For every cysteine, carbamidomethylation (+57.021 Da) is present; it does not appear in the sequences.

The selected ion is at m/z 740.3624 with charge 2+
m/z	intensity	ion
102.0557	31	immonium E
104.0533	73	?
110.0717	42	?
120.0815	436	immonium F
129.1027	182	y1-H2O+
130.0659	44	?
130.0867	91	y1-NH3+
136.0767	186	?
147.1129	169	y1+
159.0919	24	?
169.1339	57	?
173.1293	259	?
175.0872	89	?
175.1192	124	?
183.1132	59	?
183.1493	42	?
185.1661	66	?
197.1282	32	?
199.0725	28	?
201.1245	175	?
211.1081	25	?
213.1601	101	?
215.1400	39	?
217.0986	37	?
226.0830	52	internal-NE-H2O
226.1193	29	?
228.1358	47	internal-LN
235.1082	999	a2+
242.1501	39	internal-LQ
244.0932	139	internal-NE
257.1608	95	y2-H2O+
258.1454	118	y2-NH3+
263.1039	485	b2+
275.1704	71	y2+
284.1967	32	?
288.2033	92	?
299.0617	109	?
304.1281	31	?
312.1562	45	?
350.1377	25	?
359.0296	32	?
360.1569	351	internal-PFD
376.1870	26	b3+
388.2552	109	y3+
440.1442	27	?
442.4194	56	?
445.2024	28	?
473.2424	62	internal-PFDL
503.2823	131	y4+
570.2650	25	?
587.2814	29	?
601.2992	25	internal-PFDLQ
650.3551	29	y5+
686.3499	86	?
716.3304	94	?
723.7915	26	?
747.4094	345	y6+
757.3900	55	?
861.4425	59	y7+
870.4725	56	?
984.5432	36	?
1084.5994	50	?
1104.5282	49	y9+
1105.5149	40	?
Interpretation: DFLNENPFDLQK (prob. 0.99)
PTMs: none
Formula: C67H98N16O22
Calculated monoisotopic mass: 1478.7042 Da
Mass error: +4.1 ppm
Explained intensity: 62%
Backbone bonds with an ion: 9 of 11
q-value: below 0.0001
Order taken from the database: D1-F2, N4-E5

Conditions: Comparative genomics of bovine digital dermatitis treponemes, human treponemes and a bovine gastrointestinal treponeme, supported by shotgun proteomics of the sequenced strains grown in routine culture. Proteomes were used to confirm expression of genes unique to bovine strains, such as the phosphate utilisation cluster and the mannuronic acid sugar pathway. Sample details: material: cell pellet. The proteins underwent trypsin digestion. Measurements were performed with Q Exactive as the instrument.